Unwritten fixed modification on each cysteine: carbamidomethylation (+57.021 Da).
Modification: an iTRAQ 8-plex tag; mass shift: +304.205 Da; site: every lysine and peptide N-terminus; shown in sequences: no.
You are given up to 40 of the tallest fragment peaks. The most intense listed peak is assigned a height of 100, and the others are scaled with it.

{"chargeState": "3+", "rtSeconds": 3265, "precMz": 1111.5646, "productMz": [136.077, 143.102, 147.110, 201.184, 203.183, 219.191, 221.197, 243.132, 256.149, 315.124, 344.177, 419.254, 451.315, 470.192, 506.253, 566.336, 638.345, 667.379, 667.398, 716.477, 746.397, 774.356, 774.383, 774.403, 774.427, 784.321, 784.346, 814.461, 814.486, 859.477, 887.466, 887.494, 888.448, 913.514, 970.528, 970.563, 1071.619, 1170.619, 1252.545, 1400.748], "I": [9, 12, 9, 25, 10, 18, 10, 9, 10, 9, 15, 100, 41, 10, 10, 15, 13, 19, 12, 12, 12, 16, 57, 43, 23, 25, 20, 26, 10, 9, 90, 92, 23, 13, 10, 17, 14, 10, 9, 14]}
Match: NPEEIPWGEAGADYVIESTGVFTDK
Match confidence: 0.99
Calculated monoisotopic mass: 3331.6710 Da
Intensity explained: 48%
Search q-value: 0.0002
Neutral mass: 3331.672 Da
Assignments:
451.315	y1
566.336	y2
667.398	y3
814.461	y4
913.514	y5
970.563	y6
1071.619	y7
1400.748	y10
419.254	b1
774.403	b4
887.466	b5
1170.619	b7
746.397	a4
859.477	a5
243.132	int(EI)
136.077	Y immonium

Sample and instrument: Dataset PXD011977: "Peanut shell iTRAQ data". In terms of species, the sample is from Arachis hypogaea. The protein sample was treated with trypsin for digestion. Acquired on TripleTOF 5600.